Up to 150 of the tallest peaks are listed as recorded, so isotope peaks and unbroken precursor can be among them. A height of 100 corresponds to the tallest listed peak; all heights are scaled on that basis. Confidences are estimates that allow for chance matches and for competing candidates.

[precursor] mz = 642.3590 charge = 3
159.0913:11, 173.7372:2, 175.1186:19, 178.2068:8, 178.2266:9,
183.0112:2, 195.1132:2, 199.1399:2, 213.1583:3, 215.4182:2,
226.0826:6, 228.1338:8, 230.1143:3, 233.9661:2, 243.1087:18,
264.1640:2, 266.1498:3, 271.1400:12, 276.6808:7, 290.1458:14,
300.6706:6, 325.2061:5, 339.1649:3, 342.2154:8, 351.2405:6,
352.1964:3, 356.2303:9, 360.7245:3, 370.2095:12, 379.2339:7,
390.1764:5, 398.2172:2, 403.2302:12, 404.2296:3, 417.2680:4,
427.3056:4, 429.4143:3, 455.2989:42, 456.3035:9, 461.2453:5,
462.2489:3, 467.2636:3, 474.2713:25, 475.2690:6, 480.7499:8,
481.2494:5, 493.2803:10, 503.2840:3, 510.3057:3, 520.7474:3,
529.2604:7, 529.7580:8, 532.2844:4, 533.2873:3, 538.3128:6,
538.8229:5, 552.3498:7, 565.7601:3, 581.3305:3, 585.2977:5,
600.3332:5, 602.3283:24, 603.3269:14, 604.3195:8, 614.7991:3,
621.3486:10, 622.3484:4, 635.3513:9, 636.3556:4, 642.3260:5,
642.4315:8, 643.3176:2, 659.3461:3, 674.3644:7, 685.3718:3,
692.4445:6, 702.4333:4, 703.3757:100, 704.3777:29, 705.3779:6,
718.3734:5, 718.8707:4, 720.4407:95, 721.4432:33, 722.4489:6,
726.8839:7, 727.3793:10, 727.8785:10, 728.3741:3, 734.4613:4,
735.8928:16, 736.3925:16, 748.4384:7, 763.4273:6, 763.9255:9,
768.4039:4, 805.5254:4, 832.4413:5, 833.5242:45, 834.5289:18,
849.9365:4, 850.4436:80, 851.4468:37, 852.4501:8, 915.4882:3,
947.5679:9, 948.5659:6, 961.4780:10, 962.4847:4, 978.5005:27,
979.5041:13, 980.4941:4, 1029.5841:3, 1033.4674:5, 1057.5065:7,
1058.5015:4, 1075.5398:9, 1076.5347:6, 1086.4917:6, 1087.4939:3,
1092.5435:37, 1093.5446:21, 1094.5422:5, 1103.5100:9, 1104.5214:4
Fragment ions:
ion	m/z
y1 +R	175.1186
y2 +D	290.1458
y3 +L	403.2302
y4 +A	474.2713
y5 +Q	602.3283
y6 +T	703.3757
y6++	352.1964
y7 +F	850.4436
y8 +Q	978.5005
y9 +N	1092.5435
y13++	735.8928
b2 +LK(+114.04)	356.2303
b3 +V	455.2989
b4 +P	552.3498
b4++	276.6808
b5++ +P	325.2061
b6 +A	720.4407
b6++	360.7245
b7 +I	833.5242
b7++	417.2680
b8 +N	947.5679
b9++ +Q	538.3128
y5-NH3	585.2977
y6-H2O	685.3718
y7-H2O	832.4413
y8-NH3	961.4780
y8-H2O++	480.7499
y13-H2O++	726.8839
y13-NH3++	727.3793
b6-H2O	702.4333
a3	427.3056
a6	692.4445
a7	805.5254
internal PP	195.1132
internal IN	228.1338
internal TQ	230.1143
internal NQ	243.1087
internal PPA	266.1498
internal K(+114.04)V	342.2154
internal PPAI	379.2339
internal NQF	390.1764
internal PPAIN	493.2803
y3 M+1	404.2296
b3 M+1	456.3035
y8-H2O++ M+1	481.2494
y5 M+1	603.3269
y6 M+1	704.3777
y6 M+2	705.3779
b6 M+1	721.4432
b6 M+2	722.4489
y13-NH3++ M+1	727.8785
y13-NH3++ M+2	728.3741
y13++ M+1	736.3925
b7 M+1	834.5289
y7 M+1	851.4468
y7 M+2	852.4501
b8 M+1	948.5659
y8-NH3 M+1	962.4847
y8 M+1	979.5041
y9 M+1	1093.5446
y9 M+2	1094.5422
Best candidate: LK(+114.04)VPPAINQFTQALDR 0.99
Modified residues: a diglycine remnant of ubiquitin on K2
Molecular formula: C86H141N25O25
Precursor mass error: +1.1 ppm
Intensity explained: 75%
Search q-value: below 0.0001
Protein match: Large ribosomal subunit protein eL8 (RPL7A, P62424)
Location: 74-89

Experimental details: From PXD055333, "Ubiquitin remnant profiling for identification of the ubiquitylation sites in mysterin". Species sampled: Homo sapiens. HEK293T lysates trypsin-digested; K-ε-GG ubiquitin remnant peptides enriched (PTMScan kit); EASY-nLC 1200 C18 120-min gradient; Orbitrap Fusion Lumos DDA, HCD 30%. Sample details: strain: HEK293T; material: cells; extract: K-ε-GG ubiquitin remnant peptide enrichment. Digest: trypsin. MS instrument: Orbitrap Fusion Lumos | fragmentation: HCD.